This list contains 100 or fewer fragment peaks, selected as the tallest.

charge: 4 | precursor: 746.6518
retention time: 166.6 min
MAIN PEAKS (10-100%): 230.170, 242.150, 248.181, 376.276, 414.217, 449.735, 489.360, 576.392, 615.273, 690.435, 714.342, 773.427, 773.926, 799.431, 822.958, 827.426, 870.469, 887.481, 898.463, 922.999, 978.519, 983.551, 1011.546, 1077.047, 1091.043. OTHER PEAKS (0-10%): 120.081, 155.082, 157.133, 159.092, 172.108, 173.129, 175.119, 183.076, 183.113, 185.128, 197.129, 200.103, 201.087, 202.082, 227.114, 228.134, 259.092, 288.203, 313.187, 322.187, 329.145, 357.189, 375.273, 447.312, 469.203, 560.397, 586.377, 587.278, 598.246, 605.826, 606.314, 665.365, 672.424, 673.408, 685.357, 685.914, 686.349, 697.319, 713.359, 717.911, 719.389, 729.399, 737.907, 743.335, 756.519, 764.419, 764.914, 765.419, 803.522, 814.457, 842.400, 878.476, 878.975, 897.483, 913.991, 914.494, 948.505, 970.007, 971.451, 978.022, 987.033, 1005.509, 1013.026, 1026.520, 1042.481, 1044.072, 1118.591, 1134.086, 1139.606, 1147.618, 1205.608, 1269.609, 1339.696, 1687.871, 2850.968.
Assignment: [Acetyl]-ASREEVLALQAEVAQREEELNSLK[TMT6plex] 99%
Modified residues: acetylation on the N-terminus and a TMT 6/10/11-plex tag on K24
Elemental formula: C124[13C]4H216N35[15N]O45
Cleavages seen: 19 of 23
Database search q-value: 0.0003
Protein's organism: Homo sapiens
Neutral mass: 2982.578 Da
What each peak is: 898.463 b8; 376.276 y1; 827.426 b7; 714.342 b6; 489.360 y2; 576.392 y3; 230.170 intact tag; 1011.546 b9; 690.435 y4; 615.273 b5; 870.469 a8; 922.999 y14 2+; 773.926 y11 2+ iso1; 773.427 y11 2+; 1091.043 b19 2+; 822.958 y12 2+; 799.431 a7; 983.551 a9; 887.481 y13 2+; 242.150 int LQ; 449.735 b8 2+; 978.519 y15-NH3 2+; 414.217 b7 2+; 914.494 y14-NH3 2+; 1139.606 b10; 598.246 b5-NH3; 878.975 y13-NH3 2+; 1026.520 b18 2+; 201.087 b2; 987.033 y15 2+; 1339.696 b12; 673.408 y4-NH3; 737.907 y10 2+; 765.419 y11-NH3 2+ iso1; 803.522 y5; 157.133 int LA-CO; 185.128 int LA; 587.278 a5; 313.187 int ALQ; 357.189 b3; 469.203 b4-NH3; 878.476 y13-H2O 2+; 729.399 y10-NH3 2+; 764.914 y11-NH3 2+; 200.103 int QA; 329.145 int QAE; 913.991 y14-H2O 2+; 605.826 b11 2+; 686.349 a6; 183.076 b2-H2O; 897.483 b16 2+; 978.022 y15-H2O 2+; 764.419 y11-H2O 2+; 202.082 int NS; 697.319 b6-NH3; 228.134 int LN; 665.365 y9-NH3 2+; 259.092 int EE; 672.424 y4-H2O; 172.108 int QA-CO

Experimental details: Organism: Homo sapiens. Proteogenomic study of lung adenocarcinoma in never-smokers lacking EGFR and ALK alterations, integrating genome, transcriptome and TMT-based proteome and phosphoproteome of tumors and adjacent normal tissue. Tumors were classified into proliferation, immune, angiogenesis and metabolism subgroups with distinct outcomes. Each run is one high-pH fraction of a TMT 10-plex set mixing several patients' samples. The sample: material: lung tissue; clinical group: never-smoker lung adenocarcinoma without EGFR or ALK alteration; extract: tryptic peptides, high-pH reversed-phase fraction, global proteome; fraction: 14. Proteolysis was carried out with trypsin. Precursors were fragmented using HCD; instrument: Q Exactive.